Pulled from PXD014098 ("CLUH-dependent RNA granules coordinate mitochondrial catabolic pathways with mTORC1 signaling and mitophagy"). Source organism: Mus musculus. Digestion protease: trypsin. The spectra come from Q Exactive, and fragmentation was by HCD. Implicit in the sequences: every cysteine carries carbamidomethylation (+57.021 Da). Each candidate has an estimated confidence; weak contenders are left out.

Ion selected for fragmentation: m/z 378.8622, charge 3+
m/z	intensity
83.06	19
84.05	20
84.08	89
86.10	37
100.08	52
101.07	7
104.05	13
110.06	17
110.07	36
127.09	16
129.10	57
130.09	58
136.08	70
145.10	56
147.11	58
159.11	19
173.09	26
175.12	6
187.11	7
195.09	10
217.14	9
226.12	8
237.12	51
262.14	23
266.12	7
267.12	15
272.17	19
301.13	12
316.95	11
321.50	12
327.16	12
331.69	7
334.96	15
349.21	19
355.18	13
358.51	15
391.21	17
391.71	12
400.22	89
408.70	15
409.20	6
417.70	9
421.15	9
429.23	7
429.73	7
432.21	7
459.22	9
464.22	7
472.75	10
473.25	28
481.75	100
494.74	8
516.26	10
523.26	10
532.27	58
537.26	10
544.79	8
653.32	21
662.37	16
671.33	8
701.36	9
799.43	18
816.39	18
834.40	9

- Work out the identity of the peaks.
  147.11 is y1; 262.14 is y2; 662.37 is y5; 331.69 is y5^2+; 799.43 is y6; 400.22 is y6^2+; 481.75 is y7^2+; 321.50 is y7^3+; 532.27 is y8^2+; 355.18 is y8^3+; 173.09 is b2; 494.74 is b8^2+; 129.10 is y1-18; 130.09 is y1-17; 391.21 is y6-18^2+; 472.75 is y7-18^2+; 523.26 is y8-18^2+; 145.10 is a2; 301.13 is int. YH; 516.26 is int. RLMD; 84.08 is imm(K-17); 86.10 is imm(L/I); 104.05 is imm(M); 110.07 is imm(H); 136.08 is imm(Y)

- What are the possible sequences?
  1) ATYHRLMDK: 99%